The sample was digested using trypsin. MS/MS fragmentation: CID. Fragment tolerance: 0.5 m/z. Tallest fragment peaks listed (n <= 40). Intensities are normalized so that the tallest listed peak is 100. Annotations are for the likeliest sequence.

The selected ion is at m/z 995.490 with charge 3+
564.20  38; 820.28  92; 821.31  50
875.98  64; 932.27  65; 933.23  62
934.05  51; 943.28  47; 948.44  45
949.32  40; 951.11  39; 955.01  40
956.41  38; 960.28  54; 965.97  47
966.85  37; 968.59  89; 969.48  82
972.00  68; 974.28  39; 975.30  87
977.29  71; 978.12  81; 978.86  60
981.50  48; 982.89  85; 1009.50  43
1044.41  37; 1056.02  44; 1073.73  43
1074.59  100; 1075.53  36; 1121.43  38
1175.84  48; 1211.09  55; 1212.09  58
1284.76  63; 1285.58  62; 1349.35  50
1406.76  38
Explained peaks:
ion	m/z
y4	564.20
y7 +GQA	820.28
y10 +STI	1121.43
y18++	974.28
b15++	875.98
b21++	1175.84
b22++ +A	1211.09
b23++ +F	1284.76
y7 M+1	821.31
Best hit: (cam)-AC(cam)HILEC(cam)PEGLAQDVISTIGQAFELR (confidence 0.20) / AC(cam)H(cam)ILEC(cam)PEGLAQDVISTIGQAFELR (confidence 0.05)
The peaks do not settle the modification site.
Measured neutral mass: 2983.448 Da